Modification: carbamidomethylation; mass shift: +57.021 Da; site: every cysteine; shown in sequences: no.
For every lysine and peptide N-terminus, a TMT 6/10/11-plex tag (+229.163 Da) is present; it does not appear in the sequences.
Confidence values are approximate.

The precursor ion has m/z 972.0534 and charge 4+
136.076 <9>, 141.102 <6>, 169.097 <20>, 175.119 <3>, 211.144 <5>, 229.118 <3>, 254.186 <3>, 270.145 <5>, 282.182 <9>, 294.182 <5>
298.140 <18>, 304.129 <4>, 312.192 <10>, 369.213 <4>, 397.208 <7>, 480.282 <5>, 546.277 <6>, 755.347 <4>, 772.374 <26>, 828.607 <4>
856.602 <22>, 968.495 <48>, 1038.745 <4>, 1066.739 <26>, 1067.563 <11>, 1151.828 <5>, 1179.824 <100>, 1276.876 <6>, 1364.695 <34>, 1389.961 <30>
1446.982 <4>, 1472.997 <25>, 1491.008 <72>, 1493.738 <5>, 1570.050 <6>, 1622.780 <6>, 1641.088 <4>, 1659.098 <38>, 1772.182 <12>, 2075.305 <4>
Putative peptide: KLGVPLLPLTPAIYTGAVEEPAEVPVPEQGWR, firm
Peak labels:
- 1179.824: b7
- 1491.008: b10
- 968.495: y8
- 1659.098: b12
- 1364.695: y12
- 1389.961: b9
- 772.374: y6
- 1066.739: b6
- 1472.997: b10-H2O
- 856.602: b4
- 169.097: int PA
- 298.140: int EPA
- 1772.182: b13
- 1067.563: y9
- 312.192: int PLT
- 282.182: int PAI
- 136.076: immonium Y
- 397.208: int PAEV
- 1622.780: y14
- 546.277: y4
- 1276.876: b8
- 1570.050: b11-H2O
- 141.102: int PA-CO
- 294.182: int PVP
- 1151.828: a7
- 270.145: int TPA
- 1493.738: y13
- 211.144: int PL
- 480.282: int PLTPA
- 755.347: y6-NH3
- 1641.088: b12-H2O
- 2075.305: b16-H2O
- 1038.745: a6
- 828.607: a4
- 175.119: y1
- 229.118: int VE

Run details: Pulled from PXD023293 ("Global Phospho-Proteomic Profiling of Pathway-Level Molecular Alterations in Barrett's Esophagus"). The specimen is from Homo sapiens. Sample conditions: material: esophageal biopsy; multiplexed: Barrett's esophagus, paired adjacent normal and non-Barrett's control biopsies. Peptides were produced with trypsin as the protease. Instrument of acquisition: Q Exactive HF-X. Charge deconvolution was applied to those fragments whose charge was readable.